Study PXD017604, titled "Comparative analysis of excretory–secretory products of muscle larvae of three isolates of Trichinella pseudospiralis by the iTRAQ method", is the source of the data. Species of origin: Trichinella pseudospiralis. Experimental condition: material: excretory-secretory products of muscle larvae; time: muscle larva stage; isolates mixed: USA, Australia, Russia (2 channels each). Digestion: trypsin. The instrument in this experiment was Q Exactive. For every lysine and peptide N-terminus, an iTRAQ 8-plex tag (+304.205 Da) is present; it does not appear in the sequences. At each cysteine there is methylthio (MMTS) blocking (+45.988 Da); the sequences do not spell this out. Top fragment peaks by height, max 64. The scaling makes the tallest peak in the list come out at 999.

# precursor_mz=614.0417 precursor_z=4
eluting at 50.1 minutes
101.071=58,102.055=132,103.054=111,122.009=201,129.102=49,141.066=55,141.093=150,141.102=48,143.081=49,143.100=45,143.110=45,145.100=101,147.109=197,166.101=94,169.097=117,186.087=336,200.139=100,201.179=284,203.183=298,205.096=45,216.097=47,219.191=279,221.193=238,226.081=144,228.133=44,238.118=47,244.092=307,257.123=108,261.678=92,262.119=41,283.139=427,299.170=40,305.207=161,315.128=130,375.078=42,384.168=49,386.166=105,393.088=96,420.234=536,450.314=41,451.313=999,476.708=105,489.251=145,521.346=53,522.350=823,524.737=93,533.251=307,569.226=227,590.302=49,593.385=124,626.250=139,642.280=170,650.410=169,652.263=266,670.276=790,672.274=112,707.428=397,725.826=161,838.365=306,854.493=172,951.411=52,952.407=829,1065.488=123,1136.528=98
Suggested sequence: DCTPANIAANECFGGAAK, probability 99%
Modified residues: only the fixed ones
Elemental formula: C88[13C]14H165N27[15N]2O32S4
Cleavages seen: 13 of 17
Stretches of unproven order: P4-A5, A9-C12
Assigned peaks: 102.055 -> imm. E, 141.102 -> internal PA-CO, 143.081 -> internal AA, 169.097 -> internal PA, 186.087 -> internal AN, 200.139 -> internal NI-CO, 205.096 -> internal FG, 216.097 -> internal NE-CO, 226.081 -> internal NE-H2O, 228.133 -> internal NI, 244.092 -> internal NE, 257.123 -> internal AAN, 261.678 -> y2²⁺, 283.139 -> internal PAN, 299.170 -> internal ANI, 305.207 -> intact tag, 315.128 -> internal ANE, 375.078 -> internal NEC-H2O, 393.088 -> internal NEC, 420.234 -> b1, 451.313 -> y1, 522.350 -> y2, 569.226 -> b2, 593.385 -> y3, 642.280 -> a3, 650.410 -> y4, 652.263 -> b3-H2O, 670.276 -> b3, 707.428 -> y5, 838.365 -> b5, 854.493 -> y6, 952.407 -> b6, 1065.488 -> b7, 1136.528 -> b8